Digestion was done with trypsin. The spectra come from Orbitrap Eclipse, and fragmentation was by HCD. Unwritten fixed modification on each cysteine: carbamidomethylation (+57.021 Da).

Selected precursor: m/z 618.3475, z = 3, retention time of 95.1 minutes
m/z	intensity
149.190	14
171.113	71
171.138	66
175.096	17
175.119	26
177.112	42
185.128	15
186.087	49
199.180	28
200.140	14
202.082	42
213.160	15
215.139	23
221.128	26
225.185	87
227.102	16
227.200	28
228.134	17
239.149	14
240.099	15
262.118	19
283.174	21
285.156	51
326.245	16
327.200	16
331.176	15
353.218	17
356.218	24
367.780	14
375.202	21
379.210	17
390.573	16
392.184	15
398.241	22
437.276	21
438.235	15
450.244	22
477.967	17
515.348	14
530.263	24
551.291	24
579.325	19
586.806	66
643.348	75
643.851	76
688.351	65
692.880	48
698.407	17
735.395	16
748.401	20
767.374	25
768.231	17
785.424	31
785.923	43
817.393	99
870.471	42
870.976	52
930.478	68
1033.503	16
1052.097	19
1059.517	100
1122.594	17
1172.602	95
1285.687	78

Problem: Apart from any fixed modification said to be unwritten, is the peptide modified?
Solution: No reportable modification.

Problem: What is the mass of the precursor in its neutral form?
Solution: Applying (m/z − 1.00728) × 3 yields 1852.021 Da.

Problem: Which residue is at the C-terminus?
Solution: R, that is, arginine.

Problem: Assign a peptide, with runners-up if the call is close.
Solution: IGLGQVLLEIEHTAFGR - near certain

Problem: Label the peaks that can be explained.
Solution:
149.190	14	unknown
171.113	71	b2
171.138	66	unknown
175.096	17	unknown
175.119	26	y1
177.112	42	unknown
185.128	15	unknown
186.087	49	GQ internal
199.180	28	unknown
200.140	14	QV-CO internal
202.082	42	unknown
213.160	15	VL internal
215.139	23	unknown
221.128	26	unknown
225.185	87	unknown
227.102	16	unknown
227.200	28	unknown
228.134	17	QV internal
239.149	14	unknown
240.099	15	unknown
262.118	19	unknown
283.174	21	unknown
285.156	51	GQV internal
326.245	16	VLL internal
327.200	16	unknown
331.176	15	unknown
353.218	17	unknown
356.218	24	LLE internal
367.780	14	unknown
375.202	21	unknown
379.210	17	y3
390.573	16	unknown
392.184	15	unknown
398.241	22	LGQV internal
437.276	21	unknown
438.235	15	unknown
450.244	22	y4
477.967	17	unknown
515.348	14	unknown
530.263	24	y9++
551.291	24	y5
579.325	19	unknown
586.806	66	y10++
643.348	75	y11++
643.851	76	y11++ isotope
688.351	65	y6
692.880	48	y12++
698.407	17	unknown
735.395	16	unknown
748.401	20	y13-NH3++
767.374	25	unknown
768.231	17	unknown
785.424	31	y14++
785.923	43	y14++ isotope
817.393	99	y7
870.471	42	y16++
870.976	52	y16++ isotope
930.478	68	y8
1033.503	16	unknown
1052.097	19	unknown
1059.517	100	y9
1122.594	17	unknown
1172.602	95	y10
1285.687	78	y11

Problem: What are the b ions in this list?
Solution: b2.

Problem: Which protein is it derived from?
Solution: Vitellogenin receptor Yl (yl, P98163), residues 711 to 727; it is shared, with other genes numbering 1.

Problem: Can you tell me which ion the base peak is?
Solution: m/z 1059.517, ion y9, the last 9 residues (EIEHTAFGR), charge 1+.